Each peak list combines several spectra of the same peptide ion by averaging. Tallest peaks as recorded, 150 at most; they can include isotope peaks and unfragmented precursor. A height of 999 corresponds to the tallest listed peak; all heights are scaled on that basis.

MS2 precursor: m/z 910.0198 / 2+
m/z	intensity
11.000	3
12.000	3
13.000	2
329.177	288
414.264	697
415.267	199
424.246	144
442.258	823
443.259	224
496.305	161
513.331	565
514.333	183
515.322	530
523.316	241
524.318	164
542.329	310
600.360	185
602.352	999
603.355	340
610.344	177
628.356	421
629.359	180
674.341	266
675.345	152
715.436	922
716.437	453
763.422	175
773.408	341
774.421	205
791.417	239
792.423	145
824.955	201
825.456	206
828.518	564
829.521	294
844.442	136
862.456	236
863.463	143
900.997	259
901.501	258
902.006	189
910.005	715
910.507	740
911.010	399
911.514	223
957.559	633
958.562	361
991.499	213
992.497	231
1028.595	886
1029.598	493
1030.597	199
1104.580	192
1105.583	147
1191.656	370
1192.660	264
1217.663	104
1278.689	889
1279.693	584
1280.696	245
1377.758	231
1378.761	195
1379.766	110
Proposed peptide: GLTGLVSYAEILSGGILR
Reliability: 0.99
Mods: none
Theoretical neutral mass: 1818.0251 Da
Backbone bonds with an ion: 12 of 17
Residues whose order the peaks leave open: G1-L2, G14-R18
Identified fragments: b4 at 329.18, a5 at 414.26, a5 isotope at 415.27, b5-H2O at 424.25, b5 at 442.26, b5 isotope at 443.26, y5 at 515.32, b6-H2O at 523.32, b6-H2O isotope at 524.32, a7 at 600.36, y6 at 602.35, y6 isotope at 603.36, b7-H2O at 610.34, b7 at 628.36, b7 isotope at 629.36, y7 at 715.44, y7 isotope at 716.44, a8 at 763.42, b8-H2O at 773.41, y15++ at 774.42, b8 at 791.42, b8 isotope at 792.42, y16++ at 824.96, y16++ isotope at 825.46, y8 at 828.52, y8 isotope at 829.52, b9-H2O at 844.44, b9 at 862.46, b9 isotope at 863.46, p-H2O++ at 901.00, p-H2O++ isotope at 901.50, p-H2O++ 2nd isotope at 902.01, p++ at 910.01, p++ isotope at 910.51, p++ 2nd isotope at 911.01, p++ 3rd isotope at 911.51, y9 at 957.56, y9 isotope at 958.56, b10 at 991.50, b10 isotope at 992.50, y10 at 1028.60, y10 isotope at 1029.60, y10 2nd isotope at 1030.60, b11 at 1104.58, b11 isotope at 1105.58, y11 at 1191.66, y11 isotope at 1192.66, b12 at 1217.66, y12 at 1278.69, y12 isotope at 1279.69, y12 2nd isotope at 1280.70, y13 at 1377.76, y13 isotope at 1378.76, y13 2nd isotope at 1379.77

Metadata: Organism: Zea mays. The experiment used CID for fragmentation.